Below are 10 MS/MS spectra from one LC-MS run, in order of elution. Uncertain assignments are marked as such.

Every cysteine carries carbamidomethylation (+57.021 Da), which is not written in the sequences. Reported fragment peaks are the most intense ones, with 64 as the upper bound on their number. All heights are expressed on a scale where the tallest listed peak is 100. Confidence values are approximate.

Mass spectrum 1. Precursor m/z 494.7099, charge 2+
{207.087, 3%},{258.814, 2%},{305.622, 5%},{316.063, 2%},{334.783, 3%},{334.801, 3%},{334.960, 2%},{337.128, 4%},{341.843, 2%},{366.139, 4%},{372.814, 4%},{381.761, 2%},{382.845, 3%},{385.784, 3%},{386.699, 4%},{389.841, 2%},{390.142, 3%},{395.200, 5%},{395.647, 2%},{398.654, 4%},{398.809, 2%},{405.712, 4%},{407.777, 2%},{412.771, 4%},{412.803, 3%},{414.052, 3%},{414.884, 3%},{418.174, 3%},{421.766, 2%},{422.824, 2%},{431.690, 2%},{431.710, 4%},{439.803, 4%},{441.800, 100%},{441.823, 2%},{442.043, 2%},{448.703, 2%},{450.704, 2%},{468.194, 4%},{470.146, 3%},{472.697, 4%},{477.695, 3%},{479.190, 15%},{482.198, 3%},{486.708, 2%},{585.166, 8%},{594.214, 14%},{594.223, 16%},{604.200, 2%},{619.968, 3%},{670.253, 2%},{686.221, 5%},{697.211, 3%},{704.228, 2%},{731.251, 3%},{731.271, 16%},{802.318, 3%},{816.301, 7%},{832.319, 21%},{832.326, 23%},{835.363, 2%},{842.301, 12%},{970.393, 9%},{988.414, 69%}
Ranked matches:
  GVTHDCGDK - good, 90%
Share of listed intensity explained: 19%
Matched peaks:
- 366.139: y6^2
- 395.200: b4
- 479.190: y4
- 594.214: y5
- 670.253: b6
- 731.271: y6
- 832.319: y7
- 842.301: b8

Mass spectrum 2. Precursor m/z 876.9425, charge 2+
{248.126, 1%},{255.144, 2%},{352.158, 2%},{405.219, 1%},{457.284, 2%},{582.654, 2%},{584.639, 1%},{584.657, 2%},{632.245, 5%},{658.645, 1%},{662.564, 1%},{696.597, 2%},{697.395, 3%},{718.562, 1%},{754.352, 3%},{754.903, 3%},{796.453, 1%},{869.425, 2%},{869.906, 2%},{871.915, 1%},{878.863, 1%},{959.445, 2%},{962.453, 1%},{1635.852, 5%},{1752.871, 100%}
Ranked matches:
  DEDGSKVEVPVTGGHVK - fair, 80%
Matched peaks:
- 632.245: b6
- 697.395: y7
- 754.352: b15^2
- 754.903: y15^2
- 1752.871: precursor

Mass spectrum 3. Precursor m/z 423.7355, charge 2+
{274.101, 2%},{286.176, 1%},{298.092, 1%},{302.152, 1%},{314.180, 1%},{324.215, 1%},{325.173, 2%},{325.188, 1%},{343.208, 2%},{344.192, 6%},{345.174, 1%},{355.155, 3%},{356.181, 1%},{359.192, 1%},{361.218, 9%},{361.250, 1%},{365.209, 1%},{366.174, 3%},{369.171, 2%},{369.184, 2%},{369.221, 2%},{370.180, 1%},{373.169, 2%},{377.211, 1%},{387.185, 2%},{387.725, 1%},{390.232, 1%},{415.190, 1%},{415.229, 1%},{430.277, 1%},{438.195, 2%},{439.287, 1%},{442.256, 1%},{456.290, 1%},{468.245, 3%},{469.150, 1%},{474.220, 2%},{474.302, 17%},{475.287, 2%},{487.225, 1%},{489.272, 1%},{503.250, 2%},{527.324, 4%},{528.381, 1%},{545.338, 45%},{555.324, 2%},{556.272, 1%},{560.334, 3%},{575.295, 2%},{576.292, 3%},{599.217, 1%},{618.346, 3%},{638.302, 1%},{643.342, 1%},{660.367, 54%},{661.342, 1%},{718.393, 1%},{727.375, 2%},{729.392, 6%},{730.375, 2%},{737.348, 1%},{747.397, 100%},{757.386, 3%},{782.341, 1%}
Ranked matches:
  VSDALSVR - firm, 99%
Share of listed intensity explained: 78%
Matched peaks:
- 274.101: int SDA
- 343.208: y3-H2O
- 344.192: y3-NH3
- 345.174: a4
- 361.218: y3
- 373.169: b4
- 387.185: int SDAL
- 456.290: y4-H2O
- 468.245: b5-H2O
- 474.302: y4
- 527.324: y5-H2O
- 545.338: y5
- 643.342: y6-NH3
- 660.367: y6
- 729.392: y7-H2O
- 730.375: y7-NH3
- 747.397: y7

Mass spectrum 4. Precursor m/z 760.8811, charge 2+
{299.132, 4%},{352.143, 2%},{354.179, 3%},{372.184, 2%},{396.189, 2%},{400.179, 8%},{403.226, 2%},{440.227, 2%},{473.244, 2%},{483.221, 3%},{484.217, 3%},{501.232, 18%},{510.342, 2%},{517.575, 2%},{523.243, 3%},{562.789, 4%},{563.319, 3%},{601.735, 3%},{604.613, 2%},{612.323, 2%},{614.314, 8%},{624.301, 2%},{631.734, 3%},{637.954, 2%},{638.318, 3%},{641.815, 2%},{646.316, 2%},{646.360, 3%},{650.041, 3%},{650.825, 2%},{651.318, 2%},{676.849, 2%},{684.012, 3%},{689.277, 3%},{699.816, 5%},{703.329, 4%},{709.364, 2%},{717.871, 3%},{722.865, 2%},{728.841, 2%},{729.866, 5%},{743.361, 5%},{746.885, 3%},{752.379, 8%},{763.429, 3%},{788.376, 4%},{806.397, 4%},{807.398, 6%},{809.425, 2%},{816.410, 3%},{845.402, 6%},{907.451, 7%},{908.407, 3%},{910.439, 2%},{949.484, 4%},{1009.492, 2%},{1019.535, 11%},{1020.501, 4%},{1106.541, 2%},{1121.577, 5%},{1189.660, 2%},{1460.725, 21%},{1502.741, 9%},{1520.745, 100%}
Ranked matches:
  SPNTTITQ[+0.9840]NSLTSR - tentative, 45%
  SPNTTITQN[+0.9840]SLTSR - speculative, 35%
The fragments leave the site open.
Matched peaks under the best match:
- 299.132: b3
- 372.184: a4
- 400.179: b4
- 483.221: b5-H2O
- 501.232: b5
- 563.319: y5
- 614.314: b6
- 752.379: precursor-NH3^2
- 788.376: y7-H2O
- 806.397: y7
- 907.451: y8
- 1121.577: y10
- 1520.745: precursor

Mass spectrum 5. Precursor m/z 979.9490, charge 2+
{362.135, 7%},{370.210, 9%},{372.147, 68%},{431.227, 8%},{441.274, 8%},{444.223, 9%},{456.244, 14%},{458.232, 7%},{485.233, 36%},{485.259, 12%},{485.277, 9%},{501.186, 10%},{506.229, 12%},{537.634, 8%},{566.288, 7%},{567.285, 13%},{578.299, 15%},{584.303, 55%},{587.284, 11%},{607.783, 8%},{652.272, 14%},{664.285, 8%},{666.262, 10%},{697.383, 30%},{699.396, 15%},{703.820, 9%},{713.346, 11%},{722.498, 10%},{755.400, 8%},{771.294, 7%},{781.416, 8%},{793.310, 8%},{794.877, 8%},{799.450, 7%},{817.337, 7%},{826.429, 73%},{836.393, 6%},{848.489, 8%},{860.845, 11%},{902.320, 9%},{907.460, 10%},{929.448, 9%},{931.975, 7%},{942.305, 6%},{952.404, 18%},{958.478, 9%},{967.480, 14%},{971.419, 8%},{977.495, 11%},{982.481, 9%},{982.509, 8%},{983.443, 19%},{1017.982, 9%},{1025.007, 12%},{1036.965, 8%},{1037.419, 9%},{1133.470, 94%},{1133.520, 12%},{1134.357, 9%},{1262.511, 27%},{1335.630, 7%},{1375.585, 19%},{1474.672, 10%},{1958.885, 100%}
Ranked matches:
  DGAGAIVLEPGEGEGTTDDR - good, 90%
Share of listed intensity explained: 53%
Matched peaks:
- 372.147: b5
- 485.233: b6
- 506.229: y4
- 566.288: b7-H2O
- 584.303: b7
- 664.285: y6
- 697.383: b8
- 826.429: b9
- 971.419: precursor-NH3^2
- 1133.470: y11
- 1262.511: y12
- 1375.585: y13
- 1474.672: y14
- 1958.885: precursor

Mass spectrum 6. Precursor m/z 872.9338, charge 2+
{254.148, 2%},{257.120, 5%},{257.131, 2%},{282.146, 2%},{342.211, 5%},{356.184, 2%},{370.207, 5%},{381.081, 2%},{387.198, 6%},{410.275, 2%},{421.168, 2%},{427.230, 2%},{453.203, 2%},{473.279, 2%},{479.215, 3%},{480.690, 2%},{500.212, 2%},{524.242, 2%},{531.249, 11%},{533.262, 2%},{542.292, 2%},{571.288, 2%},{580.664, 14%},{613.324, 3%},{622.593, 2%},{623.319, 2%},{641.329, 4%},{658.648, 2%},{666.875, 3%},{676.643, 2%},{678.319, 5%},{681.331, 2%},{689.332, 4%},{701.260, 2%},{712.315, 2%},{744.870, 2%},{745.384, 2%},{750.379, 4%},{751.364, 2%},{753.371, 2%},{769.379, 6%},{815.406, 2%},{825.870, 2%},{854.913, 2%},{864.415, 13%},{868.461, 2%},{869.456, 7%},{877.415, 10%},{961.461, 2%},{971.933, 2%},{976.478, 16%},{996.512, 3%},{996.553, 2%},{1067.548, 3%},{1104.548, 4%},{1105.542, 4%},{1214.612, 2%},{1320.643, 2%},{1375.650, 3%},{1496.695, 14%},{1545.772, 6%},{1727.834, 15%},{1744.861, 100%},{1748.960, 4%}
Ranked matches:
  AQGLGDVQVQAFGSPDR - firm, 99%
Share of listed intensity explained: 64%
Matched peaks:
- 257.120: b3
- 342.211: a4
- 370.207: b4
- 387.198: y3
- 427.230: b5
- 524.242: b6-H2O
- 531.249: y5
- 623.319: b7-H2O
- 641.329: b7
- 678.319: y6
- 744.870: y14^2
- 751.364: b8-H2O
- 769.379: b8
- 864.415: precursor-NH3^2
- 868.461: b9
- 877.415: y8
- 976.478: y9
- 996.512: b10
- 1067.548: b11
- 1104.548: y10
- 1105.542: y10 isotope
- 1214.612: b12
- 1375.650: y13
- 1545.772: y15
- 1744.861: precursor

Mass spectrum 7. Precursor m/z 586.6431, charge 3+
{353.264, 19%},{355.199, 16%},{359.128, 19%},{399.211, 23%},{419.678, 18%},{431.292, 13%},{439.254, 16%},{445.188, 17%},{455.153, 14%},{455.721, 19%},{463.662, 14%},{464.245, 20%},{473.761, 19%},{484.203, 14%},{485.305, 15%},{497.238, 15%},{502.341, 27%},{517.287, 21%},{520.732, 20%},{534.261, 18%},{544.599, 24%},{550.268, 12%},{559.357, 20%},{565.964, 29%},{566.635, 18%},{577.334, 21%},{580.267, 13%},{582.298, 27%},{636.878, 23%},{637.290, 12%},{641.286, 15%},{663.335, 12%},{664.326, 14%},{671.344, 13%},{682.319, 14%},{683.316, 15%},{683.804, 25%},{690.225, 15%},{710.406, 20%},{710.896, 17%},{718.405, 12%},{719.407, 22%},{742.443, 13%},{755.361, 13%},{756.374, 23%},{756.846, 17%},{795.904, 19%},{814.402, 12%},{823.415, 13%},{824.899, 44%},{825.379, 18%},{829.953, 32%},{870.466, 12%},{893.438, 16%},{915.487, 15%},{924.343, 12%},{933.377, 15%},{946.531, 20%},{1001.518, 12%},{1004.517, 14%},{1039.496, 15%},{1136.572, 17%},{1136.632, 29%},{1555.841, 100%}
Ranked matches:
  TTGGDGPLLDLTDAGVKK - tentative, 45%
Matched peaks:
- 431.292: y4
- 473.761: y9^2
- 485.305: y5-NH3
- 502.341: y5
- 718.405: y7
- 946.531: y9
- 1555.841: y16

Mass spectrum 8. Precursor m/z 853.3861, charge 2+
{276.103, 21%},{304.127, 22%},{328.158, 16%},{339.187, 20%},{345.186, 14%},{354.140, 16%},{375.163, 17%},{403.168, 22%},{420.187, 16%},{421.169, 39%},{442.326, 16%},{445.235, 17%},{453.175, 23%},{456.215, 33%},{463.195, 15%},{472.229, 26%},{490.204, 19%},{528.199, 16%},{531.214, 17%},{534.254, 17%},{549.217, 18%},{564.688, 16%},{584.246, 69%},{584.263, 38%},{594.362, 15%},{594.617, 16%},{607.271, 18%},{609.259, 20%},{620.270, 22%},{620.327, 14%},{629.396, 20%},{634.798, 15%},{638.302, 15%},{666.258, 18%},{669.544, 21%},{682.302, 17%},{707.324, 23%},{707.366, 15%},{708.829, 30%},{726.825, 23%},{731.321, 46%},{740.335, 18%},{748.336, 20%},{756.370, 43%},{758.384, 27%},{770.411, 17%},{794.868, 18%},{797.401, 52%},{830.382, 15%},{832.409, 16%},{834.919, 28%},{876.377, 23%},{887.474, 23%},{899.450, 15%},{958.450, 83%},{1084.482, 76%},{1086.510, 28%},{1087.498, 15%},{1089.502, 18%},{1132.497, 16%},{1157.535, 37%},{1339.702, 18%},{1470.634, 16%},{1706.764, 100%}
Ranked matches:
  Q[+0.9840]YGAQAQQVFDMYR - good, 90%
  QYGAQ[+0.9840]AQQVFDMYR - speculative, 10%
The fragments leave the site open.
Share of listed intensity explained: 34%
Matched peaks under the best match:
- 328.158: int QAQ
- 403.168: b4-H2O
- 420.187: int YGAQ
- 421.169: b4
- 456.215: int QAQQ
- 531.214: b5-H2O
- 549.217: b5
- 584.246: y4
- 620.270: b6
- 634.798: y10-NH3^2
- 707.324: y12^2
- 731.321: y5
- 748.336: b7
- 830.382: y6
- 876.377: b8
- 958.450: y7
- 1086.510: y8
- 1157.535: y9

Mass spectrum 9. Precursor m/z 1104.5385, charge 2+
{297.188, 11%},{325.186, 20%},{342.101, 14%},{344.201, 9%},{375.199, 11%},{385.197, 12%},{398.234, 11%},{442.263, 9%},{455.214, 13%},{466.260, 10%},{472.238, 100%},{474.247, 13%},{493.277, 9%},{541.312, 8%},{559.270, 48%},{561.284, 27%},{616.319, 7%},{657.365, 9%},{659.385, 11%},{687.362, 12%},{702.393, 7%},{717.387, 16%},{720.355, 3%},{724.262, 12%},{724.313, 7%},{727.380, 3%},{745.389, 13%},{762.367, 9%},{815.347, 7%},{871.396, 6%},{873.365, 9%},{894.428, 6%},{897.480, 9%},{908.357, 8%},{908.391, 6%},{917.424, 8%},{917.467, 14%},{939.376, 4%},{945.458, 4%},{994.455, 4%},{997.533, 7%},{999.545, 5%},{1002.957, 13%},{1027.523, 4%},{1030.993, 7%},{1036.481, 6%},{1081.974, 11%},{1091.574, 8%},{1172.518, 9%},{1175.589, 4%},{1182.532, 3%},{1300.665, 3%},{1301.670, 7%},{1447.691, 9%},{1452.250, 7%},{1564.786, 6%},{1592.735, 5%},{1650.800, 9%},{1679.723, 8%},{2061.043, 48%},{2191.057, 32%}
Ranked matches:
  AGVLTSSAGPSVSSVYDASPNLE - good, 90%
Share of listed intensity explained: 32%
Matched peaks:
- 325.186: int PNL
- 442.263: b5
- 455.214: y4-NH3
- 472.238: y4
- 559.270: y5
- 616.319: b7
- 687.362: b8
- 908.391: y8
- 999.545: a12
- 1027.523: b12
- 1300.665: b15
- 1592.735: y16

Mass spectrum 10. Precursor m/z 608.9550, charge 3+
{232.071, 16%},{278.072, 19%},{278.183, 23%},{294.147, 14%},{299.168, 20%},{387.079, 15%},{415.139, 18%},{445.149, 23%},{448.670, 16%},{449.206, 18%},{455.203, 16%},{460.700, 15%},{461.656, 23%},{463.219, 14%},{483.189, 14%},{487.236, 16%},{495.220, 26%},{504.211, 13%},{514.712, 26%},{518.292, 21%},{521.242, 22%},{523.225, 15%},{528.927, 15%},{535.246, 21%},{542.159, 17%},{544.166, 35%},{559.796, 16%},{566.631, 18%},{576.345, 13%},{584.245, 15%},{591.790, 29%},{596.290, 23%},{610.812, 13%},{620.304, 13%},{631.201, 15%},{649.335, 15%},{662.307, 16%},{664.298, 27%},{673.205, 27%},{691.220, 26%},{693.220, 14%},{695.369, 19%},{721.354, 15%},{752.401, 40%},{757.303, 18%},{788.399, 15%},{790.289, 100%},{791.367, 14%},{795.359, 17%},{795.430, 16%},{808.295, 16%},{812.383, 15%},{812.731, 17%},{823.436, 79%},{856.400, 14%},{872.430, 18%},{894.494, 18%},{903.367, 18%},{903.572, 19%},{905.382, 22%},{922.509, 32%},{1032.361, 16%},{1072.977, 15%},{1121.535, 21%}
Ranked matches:
  APLGQVADAVIVDMHCE - good, 90%
Share of listed intensity explained: 28%
Matched peaks:
- 445.149: y3
- 544.166: int DMHC
- 673.205: y5-H2O
- 691.220: y5
- 752.401: b8
- 790.289: y6
- 823.436: b9
- 903.367: y7
- 922.509: b10

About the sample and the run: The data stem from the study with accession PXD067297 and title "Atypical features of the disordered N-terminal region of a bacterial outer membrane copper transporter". The biological material was derived from Caulobacter vibrioides NA1000. Protein digestion was performed with trypsin. Acquired on timsTOF Pro.